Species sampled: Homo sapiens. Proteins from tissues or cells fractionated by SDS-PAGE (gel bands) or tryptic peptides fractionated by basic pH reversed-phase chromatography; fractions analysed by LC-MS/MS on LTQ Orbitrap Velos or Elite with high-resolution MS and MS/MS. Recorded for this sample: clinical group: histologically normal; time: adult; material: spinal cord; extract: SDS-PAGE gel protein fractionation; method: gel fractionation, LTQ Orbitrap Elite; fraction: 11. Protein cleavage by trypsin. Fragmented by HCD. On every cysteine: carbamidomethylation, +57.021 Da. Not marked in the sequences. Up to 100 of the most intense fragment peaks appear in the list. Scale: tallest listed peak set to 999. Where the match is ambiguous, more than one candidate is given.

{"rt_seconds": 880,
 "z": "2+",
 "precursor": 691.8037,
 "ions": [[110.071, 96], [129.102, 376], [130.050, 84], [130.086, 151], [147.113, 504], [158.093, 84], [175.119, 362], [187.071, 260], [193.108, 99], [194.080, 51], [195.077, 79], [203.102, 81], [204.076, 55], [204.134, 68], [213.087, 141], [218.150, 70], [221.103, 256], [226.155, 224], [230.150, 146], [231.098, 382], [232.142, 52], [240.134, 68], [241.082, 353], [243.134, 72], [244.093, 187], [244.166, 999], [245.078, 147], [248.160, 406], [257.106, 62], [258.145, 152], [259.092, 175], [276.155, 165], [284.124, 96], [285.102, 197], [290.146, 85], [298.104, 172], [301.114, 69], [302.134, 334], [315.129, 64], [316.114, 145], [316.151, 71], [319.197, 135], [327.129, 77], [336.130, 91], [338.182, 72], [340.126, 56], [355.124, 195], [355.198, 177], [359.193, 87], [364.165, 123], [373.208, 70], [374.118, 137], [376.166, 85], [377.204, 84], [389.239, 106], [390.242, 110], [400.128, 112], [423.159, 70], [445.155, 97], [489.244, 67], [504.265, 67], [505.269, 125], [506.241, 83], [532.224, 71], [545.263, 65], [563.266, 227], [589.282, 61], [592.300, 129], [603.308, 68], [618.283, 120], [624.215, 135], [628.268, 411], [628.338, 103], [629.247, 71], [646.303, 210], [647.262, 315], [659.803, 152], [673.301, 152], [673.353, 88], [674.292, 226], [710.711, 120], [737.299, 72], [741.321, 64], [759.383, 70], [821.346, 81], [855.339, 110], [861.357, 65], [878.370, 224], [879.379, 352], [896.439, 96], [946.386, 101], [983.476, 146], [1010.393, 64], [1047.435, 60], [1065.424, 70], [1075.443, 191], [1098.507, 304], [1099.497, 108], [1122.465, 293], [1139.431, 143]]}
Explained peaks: 110.071 immonium H, 129.102 y1-H2O, 130.086 y1-NH3, 147.113 y1, 221.103 b2-CH4SO, 226.155 y2-H2O, 240.134 internal-LGS-H2O, 244.166 y2, 257.106 a2, 258.145 internal-LGS, 285.102 b2, 336.130 b3-CH4SO, 338.182 internal-SHL, 340.126 internal-HDS, 355.198 y3-H2O, 373.208 y3, 400.128 b3, 423.159 b4-CH4SO, 589.282 y5, 618.283 y11^2, 624.215 b5, 646.303 y6, 659.803 parent-CH4SO^2, 673.301 b6-CH4SO, 737.299 b6, 759.383 y7, 896.439 y8, 983.476 y9, 1010.393 b9, 1075.443 b10-CH4SO, 1098.507 y10, 1139.431 b10
Best candidate: M(ox)HDSHLGSEEPK (confidence 0.99)
Theoretical neutral mass: 1381.5932 Da
Precursor mass error: -0.3 ppm
Explained intensity: 37%
Protein: Excitatory amino acid transporter 2 (SLC1A2, P43004)
Residues: 18-29
Stretches of unproven order: S8-E9